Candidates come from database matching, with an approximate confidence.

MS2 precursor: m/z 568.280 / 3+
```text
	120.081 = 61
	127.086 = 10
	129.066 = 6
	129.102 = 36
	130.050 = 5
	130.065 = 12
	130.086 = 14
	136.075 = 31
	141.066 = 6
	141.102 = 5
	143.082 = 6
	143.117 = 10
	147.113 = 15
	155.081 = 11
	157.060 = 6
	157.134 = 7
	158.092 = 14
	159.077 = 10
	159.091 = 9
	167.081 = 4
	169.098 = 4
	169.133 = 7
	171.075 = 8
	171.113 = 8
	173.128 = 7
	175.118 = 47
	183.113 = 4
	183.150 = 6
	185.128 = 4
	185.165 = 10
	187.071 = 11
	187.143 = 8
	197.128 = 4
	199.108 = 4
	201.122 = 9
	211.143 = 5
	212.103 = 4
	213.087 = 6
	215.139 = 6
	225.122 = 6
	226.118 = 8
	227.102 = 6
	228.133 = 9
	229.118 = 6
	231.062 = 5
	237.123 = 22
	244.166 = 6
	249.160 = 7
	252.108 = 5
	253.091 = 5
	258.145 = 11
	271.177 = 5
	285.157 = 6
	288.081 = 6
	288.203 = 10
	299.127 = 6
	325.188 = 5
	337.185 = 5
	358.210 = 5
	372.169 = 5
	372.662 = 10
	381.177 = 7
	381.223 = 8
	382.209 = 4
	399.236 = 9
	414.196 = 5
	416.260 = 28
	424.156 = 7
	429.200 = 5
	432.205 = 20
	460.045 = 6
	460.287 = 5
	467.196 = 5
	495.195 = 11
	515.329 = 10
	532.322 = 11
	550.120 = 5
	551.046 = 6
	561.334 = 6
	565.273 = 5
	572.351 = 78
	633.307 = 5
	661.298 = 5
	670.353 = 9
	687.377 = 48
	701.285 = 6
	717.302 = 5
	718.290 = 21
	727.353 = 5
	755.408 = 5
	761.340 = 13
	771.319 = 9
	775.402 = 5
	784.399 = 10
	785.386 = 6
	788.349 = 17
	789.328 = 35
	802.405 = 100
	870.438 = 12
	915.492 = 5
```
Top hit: FFHNGNAIDDGVQIR
Estimated probability: 0.99
Other candidates: nothing close
Mods: none
Calculated mass: 1701.8223 Da
Explained intensity: 48%
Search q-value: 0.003
Neutral mass: 1701.818 Da
Order not shown by the fragments: F1-H3, N4-N6
Interpreted peaks: y1 (175.118); y2 (288.203); y3 (416.260); y4 (515.329); y5 (572.351); y6 (687.377); y7 (802.405); y8 (915.492); b3 (432.205); b6 (717.302); b7 (788.349); y1-NH3 (158.092); y2-NH3 (271.177); y3-NH3 (399.236); y6-NH3 (670.353); y7-H2O (784.399); y7-NH3 (785.386); b3-H2O (414.196); b7-NH3 (771.319); internal AI-CO (157.134); internal AI (185.128); internal ID-CO (201.122); internal VQ (228.133); internal ID (229.118); internal DD (231.062); internal HN (252.108); internal GVQ (285.157); internal DDG (288.081); imm(F) (120.081)

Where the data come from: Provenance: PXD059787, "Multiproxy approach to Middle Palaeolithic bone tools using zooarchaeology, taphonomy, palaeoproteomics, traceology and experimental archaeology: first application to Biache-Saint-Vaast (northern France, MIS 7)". Enzyme used for proteolysis: trypsin. Frag. method: HCD.